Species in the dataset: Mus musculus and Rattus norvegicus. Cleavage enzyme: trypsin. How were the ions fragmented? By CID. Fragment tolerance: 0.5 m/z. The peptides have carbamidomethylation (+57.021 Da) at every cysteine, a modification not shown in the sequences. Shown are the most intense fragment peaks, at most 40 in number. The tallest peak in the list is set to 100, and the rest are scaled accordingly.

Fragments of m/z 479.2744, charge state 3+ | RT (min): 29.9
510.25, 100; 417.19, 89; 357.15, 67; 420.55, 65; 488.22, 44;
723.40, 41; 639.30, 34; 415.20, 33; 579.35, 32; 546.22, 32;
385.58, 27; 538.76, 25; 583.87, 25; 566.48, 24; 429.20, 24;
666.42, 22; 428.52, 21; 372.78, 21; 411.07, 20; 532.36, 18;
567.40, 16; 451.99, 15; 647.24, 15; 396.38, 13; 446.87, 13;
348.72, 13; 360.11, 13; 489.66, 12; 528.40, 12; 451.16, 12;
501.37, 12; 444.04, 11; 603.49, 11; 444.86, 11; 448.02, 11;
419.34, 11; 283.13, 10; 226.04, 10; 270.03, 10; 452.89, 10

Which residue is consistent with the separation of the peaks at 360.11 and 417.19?
The peaks are 57.08 apart, matching glycine (G) with residue mass 57.02.

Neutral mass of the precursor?
It is 1434.801 Da, since (m/z − 1.00728) × 3 gives that value.

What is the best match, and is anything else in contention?
LRPLVSGPQAGGQR
Confidence: 0.99

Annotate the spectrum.
357.15 = y7 2+ | 360.11 = y3 | 385.58 = y8 2+ | 411.07 = b8 2+ | 417.19 = y4 | 429.20 = y9 2+ | 488.22 = y5 | 501.37 = b10-H2O 2+ | 510.25 = b10 2+ | 538.76 = b11 2+ | 579.35 = b5 | 583.87 = y12 2+ | 666.42 = b6 | 723.40 = b7

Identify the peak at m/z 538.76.
The peak at m/z 538.76 is b11 2+: the first 11 residues (LRPLVSGPQAG), charge 2+.

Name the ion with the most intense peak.
m/z 510.25 corresponds to b10 2+, i.e. the first 10 residues (LRPLVSGPQA), charge 2+.

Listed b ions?
b5, b6, b7, b8, b10 and b11.